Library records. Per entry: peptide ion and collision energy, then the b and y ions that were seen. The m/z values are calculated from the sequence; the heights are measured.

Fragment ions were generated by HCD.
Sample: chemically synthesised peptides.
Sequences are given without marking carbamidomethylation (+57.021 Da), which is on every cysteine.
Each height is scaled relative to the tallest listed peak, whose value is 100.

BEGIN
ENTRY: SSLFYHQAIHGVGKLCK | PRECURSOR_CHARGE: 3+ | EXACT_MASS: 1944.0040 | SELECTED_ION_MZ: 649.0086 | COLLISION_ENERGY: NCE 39
#peak_mz | abundance [%] | annotation
147.113 | 59 | y1
175.071 | 29 | b2
288.155 | 23 | b3
303.176 | 6 | y5 2+
307.143 | 100 | y2
420.228 | 33 | y3
435.224 | 9 | b4
449.750 | 14 | y8 2+
548.323 | 5 | y4
605.344 | 26 | y5
674.369 | 20 | y12 2+
704.412 | 12 | y6
735.346 | 9 | b6
761.434 | 47 | y7
863.405 | 14 | b7
898.493 | 42 | y8
934.442 | 17 | b8
1011.577 | 11 | y9
1047.526 | 9 | b9
1082.614 | 15 | y10
1210.672 | 5 | y11
END

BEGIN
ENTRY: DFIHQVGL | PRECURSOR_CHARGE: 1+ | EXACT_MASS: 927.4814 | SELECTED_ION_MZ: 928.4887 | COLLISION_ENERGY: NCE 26
#peak_mz | abundance [%] | annotation
263.103 | 2 | b2
376.187 | 9 | b3
416.250 | 4 | y4
513.246 | 38 | b4
553.309 | 37 | y5
641.304 | 90 | b5
666.393 | 6 | y6
740.373 | 100 | b6
797.394 | 20 | b7
813.462 | 4 | y7
END

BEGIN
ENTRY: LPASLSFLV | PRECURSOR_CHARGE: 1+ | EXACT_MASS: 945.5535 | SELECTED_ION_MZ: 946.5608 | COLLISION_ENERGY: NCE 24
#peak_mz | abundance [%] | annotation
211.144 | 2 | b2
282.181 | 3 | b3
369.213 | 18 | b4
465.271 | 2 | y4
482.297 | 31 | b5
569.329 | 28 | b6
578.355 | 3 | y5
665.387 | 7 | y6
716.398 | 75 | b7
736.424 | 2 | y7
829.482 | 100 | b8
833.477 | 10 | y8
END

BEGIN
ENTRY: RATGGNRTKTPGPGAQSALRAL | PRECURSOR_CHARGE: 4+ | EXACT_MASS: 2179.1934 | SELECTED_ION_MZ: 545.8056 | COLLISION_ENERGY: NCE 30
#peak_mz | abundance [%] | annotation
132.102 | 7 | y1
272.184 | 2 | y5 2+
315.700 | 4 | y6 2+
357.194 | 2 | b7 2+
359.240 | 9 | y3
379.730 | 4 | y7 2+
380.879 | 4 | b11 3+
399.886 | 9 | b12 3+
432.237 | 11 | b13 3+
451.244 | 13 | b14 3+
471.765 | 4 | b9 2+
472.324 | 24 | y4
474.924 | 49 | b15 3+
492.285 | 18 | y10 2+
517.610 | 62 | b16 3+
522.289 | 9 | b10 2+
543.361 | 36 | y5
546.620 | 16 | b17 3+
569.322 | 7 | y12 2+
570.299 | 4 | b18 3+
570.815 | 2 | b11 2+
599.326 | 44 | b12 2+
630.393 | 100 | y6
676.363 | 20 | b14 2+
683.707 | 4 | b21 3+
711.882 | 38 | b15 2+
713.380 | 2 | b7
758.452 | 38 | y7
775.911 | 11 | b16 2+
829.489 | 9 | y8
869.490 | 2 | y17 2+
886.510 | 16 | y9
END